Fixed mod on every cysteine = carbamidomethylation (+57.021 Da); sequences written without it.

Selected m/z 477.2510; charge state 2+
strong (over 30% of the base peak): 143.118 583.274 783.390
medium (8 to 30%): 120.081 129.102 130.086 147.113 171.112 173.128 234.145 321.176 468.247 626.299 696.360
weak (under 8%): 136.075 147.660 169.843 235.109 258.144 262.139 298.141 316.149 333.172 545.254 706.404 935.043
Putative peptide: GLSLDFSSK [high, 99%]
Modifications: none; Molecular formula: C42H68N10O15; Backbone bonds with an ion: 7 of 8; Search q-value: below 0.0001; Termini: one end was not made by the enzyme
Labelled peaks: 120.08 is immonium F; 129.10 is y1-H2O; 130.09 is y1-NH3; 143.12 is a2; 147.11 is y1; 171.11 is b2; 234.15 is y2; 235.11 is FS internal; 258.14 is b3; 298.14 is SLD-H2O internal; 316.15 is SLD internal; 321.18 is y3; 468.25 is y4; 583.27 is y5; 696.36 is y6; 783.39 is y7

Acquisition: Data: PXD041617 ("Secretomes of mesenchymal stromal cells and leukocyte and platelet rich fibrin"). The material is from Homo sapiens. Recorded for this sample: material: L-PRF conditioned medium; extract: conditioned medium, 3 kDa ultrafiltration. Digest: trypsin. The instrument in this experiment was LTQ Orbitrap Elite; ions were fragmented by HCD.